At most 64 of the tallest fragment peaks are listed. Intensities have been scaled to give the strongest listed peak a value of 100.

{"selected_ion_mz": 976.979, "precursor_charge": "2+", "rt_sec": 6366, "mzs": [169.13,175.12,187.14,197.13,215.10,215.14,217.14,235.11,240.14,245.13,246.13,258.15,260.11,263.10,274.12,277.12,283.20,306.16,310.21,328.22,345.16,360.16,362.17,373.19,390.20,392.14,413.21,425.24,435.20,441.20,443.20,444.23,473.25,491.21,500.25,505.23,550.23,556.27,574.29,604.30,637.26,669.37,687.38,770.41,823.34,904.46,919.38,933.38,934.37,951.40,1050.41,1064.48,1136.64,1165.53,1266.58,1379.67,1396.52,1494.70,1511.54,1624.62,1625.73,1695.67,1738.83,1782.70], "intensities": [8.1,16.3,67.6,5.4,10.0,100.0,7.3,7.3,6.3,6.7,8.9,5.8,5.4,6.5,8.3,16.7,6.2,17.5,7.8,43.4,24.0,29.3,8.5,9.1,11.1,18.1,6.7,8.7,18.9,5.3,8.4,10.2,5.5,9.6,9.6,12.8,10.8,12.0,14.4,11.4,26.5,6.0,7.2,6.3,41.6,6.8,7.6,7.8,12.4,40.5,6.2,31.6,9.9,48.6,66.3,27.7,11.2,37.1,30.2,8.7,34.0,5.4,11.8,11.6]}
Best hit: TLLMDLTTLQWSDEMR, secure
PTMs: none
Explained intensity: 67%
Backbone bonds with an ion: 14 of 15
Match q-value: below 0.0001
Source protein: Glycerol kinase (glpK, Q1CXI5)
Species: Myxococcus xanthus
Neutral mass: 1951.943 Da
Order not shown by the fragments: T1-L2
Labelled peaks: 215.14 = b2; 187.14 = a2; 1266.58 = y10; 1165.53 = y9; 328.22 = b3; 823.34 = y6; 951.40 = y7; 1494.70 = y12; 1625.73 = y13; 1064.48 = y8; 360.16 = internal-LMD; 1379.67 = y11; 637.26 = y5; 435.20 = y3; 306.16 = y2; 175.12 = y1; 574.29 = b5; 934.37 = y7-NH3; 1738.83 = y14; 550.23 = y4; 310.21 = b3-H2O; 217.14 = internal-LM-CO; 687.38 = b6; 245.13 = internal-LM; 770.41 = b7-H2O; 669.37 = b6-H2O; 197.13 = b2-H2O

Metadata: Source species: Myxococcus xanthus DK 1622. Sample details: strain: DK1622 derivative. Cleavage enzyme: trypsin. The instrument was Q Exactive.